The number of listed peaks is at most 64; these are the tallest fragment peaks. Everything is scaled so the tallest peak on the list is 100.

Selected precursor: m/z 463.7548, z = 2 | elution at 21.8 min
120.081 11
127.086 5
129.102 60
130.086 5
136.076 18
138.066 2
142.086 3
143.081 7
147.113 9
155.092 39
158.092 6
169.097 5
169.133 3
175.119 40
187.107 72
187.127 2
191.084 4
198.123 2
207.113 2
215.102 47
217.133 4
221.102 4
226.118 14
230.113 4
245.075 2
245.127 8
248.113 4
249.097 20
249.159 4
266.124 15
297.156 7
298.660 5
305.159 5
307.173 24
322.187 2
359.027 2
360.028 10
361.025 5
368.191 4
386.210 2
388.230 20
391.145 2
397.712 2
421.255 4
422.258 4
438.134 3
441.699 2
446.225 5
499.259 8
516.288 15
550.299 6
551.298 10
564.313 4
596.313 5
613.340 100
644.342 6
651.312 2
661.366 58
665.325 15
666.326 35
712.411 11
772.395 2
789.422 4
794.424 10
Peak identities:
175.119	y(1) +R
388.230	y(4) +AAA
516.288	y(5) +Q
613.340	y(6) +P
307.173	y(6)²⁺
712.411	y(7) +V
215.102	b(2) +DV
158.092	y(1)-NH3
499.259	y(5)-NH3
596.313	y(6)-NH3
298.660	y(6)-NH3²⁺
187.107	a(2)
143.081	AA internal
198.123	PQ-CO internal
226.118	PQ internal
297.156	PQA internal
368.191	PQAA internal
Candidates, best first:
- DVVPQAAAR: 0.99
PTMs: none
Calculated monoisotopic mass: 925.4981 Da
Error: -3.3 ppm
Intensity explained: 47%
Cleavages seen: 5 of 8
Protein: Protein O-mannosyl-transferase 2 (Pomt2, Q8BGQ4)
Taxon: Mus musculus
Order not shown by the fragments: D1-V2

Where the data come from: Organism: Mus musculus. Experimental condition: material: male germ cells; time: round spermatids; fraction: fraction 1. The enzyme used for digestion was trypsin. Instrument = Q Exactive HF; fragmentation = HCD.